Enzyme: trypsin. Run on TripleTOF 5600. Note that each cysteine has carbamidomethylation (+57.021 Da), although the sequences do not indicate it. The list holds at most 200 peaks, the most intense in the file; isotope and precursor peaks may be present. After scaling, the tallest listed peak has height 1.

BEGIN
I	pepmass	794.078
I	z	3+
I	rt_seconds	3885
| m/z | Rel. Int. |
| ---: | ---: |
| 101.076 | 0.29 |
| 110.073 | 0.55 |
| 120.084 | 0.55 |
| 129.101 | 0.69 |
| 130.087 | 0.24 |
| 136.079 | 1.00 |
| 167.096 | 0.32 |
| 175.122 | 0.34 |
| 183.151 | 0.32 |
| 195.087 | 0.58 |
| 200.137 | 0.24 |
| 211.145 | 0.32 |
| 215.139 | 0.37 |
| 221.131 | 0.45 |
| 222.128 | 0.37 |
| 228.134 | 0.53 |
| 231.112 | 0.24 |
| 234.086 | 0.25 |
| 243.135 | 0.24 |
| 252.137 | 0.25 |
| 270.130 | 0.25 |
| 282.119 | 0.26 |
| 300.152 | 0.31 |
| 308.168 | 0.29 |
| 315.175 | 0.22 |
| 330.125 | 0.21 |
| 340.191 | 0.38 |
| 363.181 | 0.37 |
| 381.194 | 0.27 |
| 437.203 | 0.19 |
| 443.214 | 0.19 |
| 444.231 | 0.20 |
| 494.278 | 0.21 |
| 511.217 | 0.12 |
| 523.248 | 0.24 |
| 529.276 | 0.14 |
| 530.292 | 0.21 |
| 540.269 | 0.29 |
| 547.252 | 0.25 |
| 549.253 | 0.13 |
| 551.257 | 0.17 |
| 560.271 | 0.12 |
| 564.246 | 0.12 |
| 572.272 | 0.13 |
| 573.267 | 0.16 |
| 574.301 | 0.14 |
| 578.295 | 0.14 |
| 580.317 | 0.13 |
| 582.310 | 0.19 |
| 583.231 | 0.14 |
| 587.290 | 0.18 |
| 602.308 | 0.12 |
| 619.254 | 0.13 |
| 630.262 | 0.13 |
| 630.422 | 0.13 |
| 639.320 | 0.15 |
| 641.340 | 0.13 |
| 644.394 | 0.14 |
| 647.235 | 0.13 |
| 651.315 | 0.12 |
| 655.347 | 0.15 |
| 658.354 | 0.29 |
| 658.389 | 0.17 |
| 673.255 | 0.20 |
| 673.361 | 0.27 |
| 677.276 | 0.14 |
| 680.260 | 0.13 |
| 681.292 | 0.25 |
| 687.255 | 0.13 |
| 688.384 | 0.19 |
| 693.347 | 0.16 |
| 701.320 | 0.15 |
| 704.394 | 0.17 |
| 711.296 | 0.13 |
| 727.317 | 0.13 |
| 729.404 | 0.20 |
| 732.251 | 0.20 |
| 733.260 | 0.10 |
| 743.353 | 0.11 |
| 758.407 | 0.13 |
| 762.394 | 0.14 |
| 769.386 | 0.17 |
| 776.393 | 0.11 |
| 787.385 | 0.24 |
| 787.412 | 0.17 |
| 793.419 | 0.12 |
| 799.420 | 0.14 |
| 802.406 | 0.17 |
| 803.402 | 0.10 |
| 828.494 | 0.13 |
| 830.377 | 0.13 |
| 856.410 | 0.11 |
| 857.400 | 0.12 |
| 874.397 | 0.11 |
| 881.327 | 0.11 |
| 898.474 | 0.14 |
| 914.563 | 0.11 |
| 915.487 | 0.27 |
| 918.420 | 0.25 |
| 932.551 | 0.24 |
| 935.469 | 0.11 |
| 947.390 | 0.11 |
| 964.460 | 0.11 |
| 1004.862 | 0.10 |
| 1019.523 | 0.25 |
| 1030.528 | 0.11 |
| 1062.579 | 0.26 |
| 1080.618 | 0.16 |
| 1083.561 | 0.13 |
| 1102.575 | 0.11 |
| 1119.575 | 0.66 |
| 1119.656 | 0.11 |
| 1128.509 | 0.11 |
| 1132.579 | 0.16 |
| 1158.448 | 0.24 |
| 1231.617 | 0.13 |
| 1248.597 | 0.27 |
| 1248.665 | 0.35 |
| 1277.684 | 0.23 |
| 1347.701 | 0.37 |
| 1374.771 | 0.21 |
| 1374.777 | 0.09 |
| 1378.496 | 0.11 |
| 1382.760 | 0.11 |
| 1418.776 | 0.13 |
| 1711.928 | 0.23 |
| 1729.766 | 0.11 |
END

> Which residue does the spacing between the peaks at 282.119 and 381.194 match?
The spacing of 99.075 matches valine (V), whose residue mass is 99.068.

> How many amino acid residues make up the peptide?
It contains 21 residues.

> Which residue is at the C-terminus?
It is arginine (R).

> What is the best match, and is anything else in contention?
GHSVLPLEEAVEGFKEQIQNR - secure

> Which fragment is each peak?
y1 = 175.122; y5 = 658.354; y6 = 787.412; y7 = 915.487; y8 = 1062.579; y9 = 1119.575; y11 = 1347.701; b2 = 195.087; b3 = 282.119; b4 = 381.194; b5 = 494.278; b11 = 1132.579; y5-NH3 = 641.340; y6-H2O = 769.386; y7-NH3 = 898.474; y9-NH3 = 1102.575; y10-NH3 = 1231.617; y16-NH3 2+ = 935.469; b4-H2O = 363.181; a2 = 167.096; LEEA internal = 443.214; PLEEA internal = 540.269; imm H = 110.073

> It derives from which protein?
Zinc finger protein RFP (Trim27, Q62158), residues 126 to 146.

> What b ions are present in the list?
b2, b3, b4, b5 and b11.

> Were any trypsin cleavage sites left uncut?
The sequence shows 1: after K15.